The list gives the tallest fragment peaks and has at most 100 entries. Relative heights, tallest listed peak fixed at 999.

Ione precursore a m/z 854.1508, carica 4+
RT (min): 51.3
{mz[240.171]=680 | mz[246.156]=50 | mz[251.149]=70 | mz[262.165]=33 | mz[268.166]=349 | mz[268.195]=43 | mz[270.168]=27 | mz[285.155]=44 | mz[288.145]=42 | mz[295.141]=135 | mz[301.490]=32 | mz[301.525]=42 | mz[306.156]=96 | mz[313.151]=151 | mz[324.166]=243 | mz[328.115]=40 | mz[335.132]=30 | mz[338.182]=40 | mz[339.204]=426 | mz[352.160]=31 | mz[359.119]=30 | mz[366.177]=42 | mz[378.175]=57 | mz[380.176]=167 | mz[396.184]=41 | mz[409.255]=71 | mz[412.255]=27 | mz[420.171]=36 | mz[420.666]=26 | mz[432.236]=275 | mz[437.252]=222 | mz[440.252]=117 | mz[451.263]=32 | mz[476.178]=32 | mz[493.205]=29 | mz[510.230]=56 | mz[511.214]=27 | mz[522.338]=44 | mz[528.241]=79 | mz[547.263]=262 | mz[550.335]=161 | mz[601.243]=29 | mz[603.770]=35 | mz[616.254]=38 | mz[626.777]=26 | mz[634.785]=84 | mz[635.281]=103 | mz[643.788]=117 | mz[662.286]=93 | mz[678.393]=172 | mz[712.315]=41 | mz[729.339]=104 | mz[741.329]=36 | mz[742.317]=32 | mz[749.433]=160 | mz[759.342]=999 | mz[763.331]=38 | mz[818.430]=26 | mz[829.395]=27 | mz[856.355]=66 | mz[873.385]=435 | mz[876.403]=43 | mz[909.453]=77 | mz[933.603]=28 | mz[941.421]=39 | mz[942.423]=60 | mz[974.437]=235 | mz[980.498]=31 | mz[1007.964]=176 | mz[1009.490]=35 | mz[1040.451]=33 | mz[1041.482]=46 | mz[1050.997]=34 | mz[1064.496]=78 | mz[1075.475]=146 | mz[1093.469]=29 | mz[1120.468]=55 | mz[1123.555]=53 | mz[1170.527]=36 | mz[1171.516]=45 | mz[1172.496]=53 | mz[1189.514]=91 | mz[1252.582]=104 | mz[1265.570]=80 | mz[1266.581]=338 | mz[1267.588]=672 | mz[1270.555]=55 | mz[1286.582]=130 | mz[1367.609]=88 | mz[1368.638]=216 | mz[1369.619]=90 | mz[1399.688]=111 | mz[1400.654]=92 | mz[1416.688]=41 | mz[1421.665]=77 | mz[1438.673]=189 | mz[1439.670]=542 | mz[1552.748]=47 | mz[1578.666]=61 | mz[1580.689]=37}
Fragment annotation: {"246.156": "y2 +AR", "432.236": "y3 +W", "547.263": "y4 +D", "662.286": "y5 +D", "759.342": "y6 +P", "380.176": "y6^2", "873.385": "y7 +N", "974.437": "y8 +T", "1075.475": "y9 +T", "1189.514": "y10 +N", "1286.582": "y11 +P", "643.788": "y11^2", "324.166": "b3 +VSH", "437.252": "b4 +L", "550.335": "b5 +L", "678.393": "b6 +Q", "749.433": "b7 +A", "909.453": "b8 +C[Carbamidomethyl]", "1123.555": "b10 +VD", "1252.582": "b11 +E", "1399.688": "b12 +F", "1007.964": "b17^2", "1064.496": "b18^2 +L", "741.329": "y6-18", "742.317": "y6-17", "856.355": "y7-17", "1171.516": "y10-18", "1172.496": "y10-17", "634.785": "y11-18^2", "635.281": "y11-17^2", "306.156": "b3-18", "409.255": "a4", "522.338": "a5", "251.149": "int(HL)", "295.141": "int(PNT-18)", "313.151": "int(PNT)", "328.115": "int(PDD)", "338.182": "int(SHL)", "359.119": "int(NED)", "451.263": "int(SHLL)", "528.241": "int(PNTTN)"}
Ranking:
1. VSHLLQAC[Carbamidomethyl]VDEFKENEDLPNTTNPDDWAR 99%
Elemental formula: C146H221N41O52S
Calculated mass: 3412.5630 Da
Error: +3.2 ppm
Intensity explained: 50%
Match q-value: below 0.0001
Source protein: AAA ATPase forming ring-shaped complexes (arc, A0ABY6I318)
Residues: 522-550
Measured neutral mass: 3412.574 Da

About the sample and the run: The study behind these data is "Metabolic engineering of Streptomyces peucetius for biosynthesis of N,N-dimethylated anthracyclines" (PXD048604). Sample: Streptomyces peucetius subsp. caesius. enzyme=trypsin. The fragmentation method was HCD, and the measurements were made on Q Exactive HF.